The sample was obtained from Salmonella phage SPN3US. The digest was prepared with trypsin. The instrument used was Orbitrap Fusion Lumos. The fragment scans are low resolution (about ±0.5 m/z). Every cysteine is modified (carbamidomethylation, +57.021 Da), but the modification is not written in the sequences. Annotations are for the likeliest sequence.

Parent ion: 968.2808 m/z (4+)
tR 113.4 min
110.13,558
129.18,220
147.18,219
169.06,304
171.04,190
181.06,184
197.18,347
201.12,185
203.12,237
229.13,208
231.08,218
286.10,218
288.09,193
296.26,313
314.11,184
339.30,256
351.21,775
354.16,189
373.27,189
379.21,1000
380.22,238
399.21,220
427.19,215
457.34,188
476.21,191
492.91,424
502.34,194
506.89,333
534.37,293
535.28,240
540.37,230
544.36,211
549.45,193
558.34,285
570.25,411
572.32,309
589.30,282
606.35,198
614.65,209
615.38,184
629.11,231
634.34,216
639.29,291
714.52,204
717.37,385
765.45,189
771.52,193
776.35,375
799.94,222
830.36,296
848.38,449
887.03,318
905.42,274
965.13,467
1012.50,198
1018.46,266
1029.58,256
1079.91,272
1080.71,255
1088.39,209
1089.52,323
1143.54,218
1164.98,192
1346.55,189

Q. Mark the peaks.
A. 147.18 [y1]; 373.27 [y3]; 502.34 [y4]; 639.29 [y5]; 776.35 [y6]; 905.42 [y7]; 1018.46 [y8]; 1089.52 [y9]; 1346.55 [y11]; 830.36 [y14^2]; 887.03 [y15^2]; 965.13 [y17^2]; 1029.58 [y18^2]; 1079.91 [y19^2]; 171.04 [b2]; 379.21 [b4]; 476.21 [b5]; 589.30 [b6]; 717.37 [b7]; 457.34 [b9^2]; 1012.50 [b10]; 506.89 [b10^2]; 1143.54 [b11]; 572.32 [b11^2]; 629.11 [b12^2]; 714.52 [b14^2]; 771.52 [b15^2]; 799.94 [b16^2]; 1164.98 [y21^2 or y32^3]; 110.13 [imm. H]; 380.22 [b4 isotope]

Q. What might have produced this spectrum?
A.
* GLAHPLKPVVMLGNNGLTEGVLAEIEQALEHHELIK [99%]

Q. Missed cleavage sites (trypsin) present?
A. It has none.